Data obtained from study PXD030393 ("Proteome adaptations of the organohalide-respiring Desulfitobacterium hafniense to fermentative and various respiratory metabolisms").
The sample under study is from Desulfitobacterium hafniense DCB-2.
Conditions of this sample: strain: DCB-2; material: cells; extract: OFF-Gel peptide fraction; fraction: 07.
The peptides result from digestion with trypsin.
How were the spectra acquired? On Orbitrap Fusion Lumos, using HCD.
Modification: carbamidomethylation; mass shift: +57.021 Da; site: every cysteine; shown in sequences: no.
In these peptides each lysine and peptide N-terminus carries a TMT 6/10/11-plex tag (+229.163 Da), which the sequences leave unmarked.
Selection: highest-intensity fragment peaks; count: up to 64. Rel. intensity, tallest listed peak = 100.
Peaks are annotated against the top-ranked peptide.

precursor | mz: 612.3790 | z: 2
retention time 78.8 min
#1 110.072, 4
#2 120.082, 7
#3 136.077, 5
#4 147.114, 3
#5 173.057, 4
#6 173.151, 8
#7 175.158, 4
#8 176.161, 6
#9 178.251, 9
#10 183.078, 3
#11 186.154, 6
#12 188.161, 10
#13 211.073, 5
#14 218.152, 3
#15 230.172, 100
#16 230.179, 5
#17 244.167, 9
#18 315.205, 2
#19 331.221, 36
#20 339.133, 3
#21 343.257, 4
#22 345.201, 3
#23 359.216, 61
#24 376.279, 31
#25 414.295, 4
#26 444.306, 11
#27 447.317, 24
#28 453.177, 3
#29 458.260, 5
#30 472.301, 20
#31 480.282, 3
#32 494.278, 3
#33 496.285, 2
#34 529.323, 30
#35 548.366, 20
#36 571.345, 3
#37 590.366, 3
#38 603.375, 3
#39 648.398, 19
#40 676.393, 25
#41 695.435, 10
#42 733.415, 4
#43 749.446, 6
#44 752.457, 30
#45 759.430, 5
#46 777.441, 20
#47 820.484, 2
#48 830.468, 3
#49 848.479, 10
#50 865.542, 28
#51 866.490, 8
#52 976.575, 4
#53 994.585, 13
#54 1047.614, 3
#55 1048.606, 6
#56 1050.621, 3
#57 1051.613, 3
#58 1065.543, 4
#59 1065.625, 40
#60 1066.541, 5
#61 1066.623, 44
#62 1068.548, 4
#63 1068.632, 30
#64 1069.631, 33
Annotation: y1 at 376.279, y2 at 447.317, y3 at 548.366, y4 at 695.435, y5 at 752.457, y6 at 865.542, b1 at 359.216, b2 at 472.301, b3 at 529.323, b4 at 676.393, b5 at 777.441, b6 at 848.479, b5-H2O at 759.430, b6-H2O at 830.468, a1 at 331.221, a2 at 444.306, a4 at 648.398, a5 at 749.446, a6 at 820.484, p-H2O^2+ at 603.375, imm(F) at 120.082, whole tag at 230.172
What it could be:
  ELGFTAK: 99%
Modified residues: only the fixed ones
Calculated mass: 1222.7327 Da
Explained intensity: 61%
Cleavages seen: 6 of 6
Taxon: Desulfitobacterium hafniense